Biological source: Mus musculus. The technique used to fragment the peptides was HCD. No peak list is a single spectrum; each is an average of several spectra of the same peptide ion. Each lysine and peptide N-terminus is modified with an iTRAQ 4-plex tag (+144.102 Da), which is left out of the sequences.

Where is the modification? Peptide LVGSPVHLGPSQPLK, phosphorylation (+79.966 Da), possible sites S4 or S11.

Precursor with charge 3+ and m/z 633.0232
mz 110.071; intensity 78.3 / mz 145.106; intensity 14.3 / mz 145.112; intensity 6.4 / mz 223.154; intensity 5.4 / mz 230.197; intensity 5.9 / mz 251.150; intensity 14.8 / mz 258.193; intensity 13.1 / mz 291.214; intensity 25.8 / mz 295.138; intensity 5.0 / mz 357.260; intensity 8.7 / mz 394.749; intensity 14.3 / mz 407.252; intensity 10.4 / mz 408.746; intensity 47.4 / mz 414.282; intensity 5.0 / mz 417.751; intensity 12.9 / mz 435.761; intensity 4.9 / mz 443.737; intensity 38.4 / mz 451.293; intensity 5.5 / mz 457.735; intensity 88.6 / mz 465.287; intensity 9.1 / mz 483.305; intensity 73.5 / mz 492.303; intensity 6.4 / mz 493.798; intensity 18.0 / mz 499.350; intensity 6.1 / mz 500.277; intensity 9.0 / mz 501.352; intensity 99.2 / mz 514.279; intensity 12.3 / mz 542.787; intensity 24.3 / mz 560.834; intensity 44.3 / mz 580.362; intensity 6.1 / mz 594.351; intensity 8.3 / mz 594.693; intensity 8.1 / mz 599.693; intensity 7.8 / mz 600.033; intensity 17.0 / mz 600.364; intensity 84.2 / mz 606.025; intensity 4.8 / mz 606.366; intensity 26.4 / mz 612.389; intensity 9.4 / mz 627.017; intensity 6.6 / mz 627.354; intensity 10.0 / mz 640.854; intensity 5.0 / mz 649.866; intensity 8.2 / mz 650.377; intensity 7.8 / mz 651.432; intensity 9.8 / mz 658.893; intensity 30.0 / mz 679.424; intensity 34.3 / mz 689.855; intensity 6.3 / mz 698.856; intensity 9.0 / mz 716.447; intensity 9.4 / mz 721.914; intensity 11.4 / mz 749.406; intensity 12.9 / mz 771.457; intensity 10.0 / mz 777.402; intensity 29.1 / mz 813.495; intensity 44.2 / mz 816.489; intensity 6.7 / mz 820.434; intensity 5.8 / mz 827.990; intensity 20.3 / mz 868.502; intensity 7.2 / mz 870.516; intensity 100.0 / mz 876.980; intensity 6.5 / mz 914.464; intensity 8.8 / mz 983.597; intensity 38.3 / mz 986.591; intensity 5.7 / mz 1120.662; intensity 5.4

It sits on S4: LVGS[+79.9663]PVHLGPSQPLK. For b7++ at 457.735, y9++ at 560.834 and y7 at 870.516, S4 gives a match and placement on S11 gives none.

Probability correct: 0.99
Explained peaks: 291.214 [y1 +K]; 501.352 [y3 +PL]; 716.447 [y5 +SQ]; 813.495 [y6 +P]; 407.252 [y6++]; 870.516 [y7 +G]; 435.761 [y7++]; 983.597 [y8 +L]; 492.303 [y8++]; 1120.662 [y9 +H]; 560.834 [y9++]; 658.893 [y11++ +PV]; 820.434 [y14++ +VGS[+79.9663]]; 258.193 [b1 +L]; 357.260 [b2 +V]; 414.282 [b3 +G]; 777.402 [b6 +S[+79.9663]PV]; 914.464 [b7 +H]; 457.735 [b7++]; 514.279 [b8++ +L]; 542.787 [b9++ +G]; 698.856 [b12++ +PSQ]; 612.389 [y4-NH3]; 650.377 [y11-NH3++]; 721.914 [y13-H3PO4++]; 771.457 [y14-H3PO4++]; 483.305 [b4-H3PO4]; 580.362 [b5-H3PO4]; 679.424 [b6-H3PO4]; 816.489 [b7-H3PO4]; 408.746 [b7-H3PO4++]; 465.287 [b8-H3PO4++]; 986.591 [b9-H3PO4]; 493.798 [b9-H3PO4++]; 649.866 [b12-H3PO4++]; 689.855 [b12-H2O++]; 230.197 [a1]; 749.406 [a6]; 600.364 [p-H3PO4+++]; 627.017 [p-H2O+++]; 627.354 [p-NH3+++]; 223.154 [HL-CO internal]; 251.150 [HL internal]; 110.071 [immonium H]; 145.112 [tag ion]